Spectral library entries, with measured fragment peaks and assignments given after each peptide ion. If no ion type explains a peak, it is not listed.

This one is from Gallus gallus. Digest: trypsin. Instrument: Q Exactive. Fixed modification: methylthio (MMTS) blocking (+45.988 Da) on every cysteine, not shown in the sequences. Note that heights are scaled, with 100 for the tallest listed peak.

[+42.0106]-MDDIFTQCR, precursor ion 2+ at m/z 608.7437
101.071 9 imm Q
104.053 27 imm M
112.087 2 imm R-NH3
120.081 30 imm F
146.064 50 a1
174.060 78 b1
324.116 13 y2
404.113 21 b3
435.149 5 y3-NH3
452.174 10 y3
536.198 5 y4-NH3
553.223 33 y4
700.290 100 y5
813.373 23 y6
928.402 11 y7
1043.427 16 y8
P(correct): 0.99

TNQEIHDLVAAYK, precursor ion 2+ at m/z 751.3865
110.072 27 imm H
130.086 40 y1-NH3
136.076 91 imm Y
147.113 78 y1
188.103 6 a2
216.098 44 b2
230.114 7 internal QE-CO
258.108 24 internal QE
292.166 11 y2-H2O
310.174 76 y2
327.132 14 b3-NH3
344.157 30 b3
366.177 18 internal IHD
381.212 32 y3
452.251 41 y4
458.748 19 y8 2+
465.250 14 internal HDLV
473.199 45 b4
476.233 6 b8 2+
479.261 6 internal IHDL
495.220 6 internal EIHD
515.292 6 y9 2+
525.768 8 b9 2+
561.285 7 b10 2+
586.284 10 b5
635.330 45 y11-NH3 2+
643.843 12 y11 2+
664.405 18 y6
700.865 15 y12 2+
723.342 11 b6
742.874 24 parent-NH3 2+
779.428 35 y7
821.350 6 b7-NH3
838.371 31 b7
916.484 100 y8
923.458 7 a8
934.435 10 b8-NH3
951.453 40 b8
1029.574 36 y9
1050.521 35 b9
1104.544 8 b10-NH3
1121.561 35 b10
1158.611 28 y10
1175.572 8 b11-NH3
1192.595 33 b11
1269.639 8 y11-NH3
1286.667 9 y11
1355.659 6 b12
P(correct): 0.99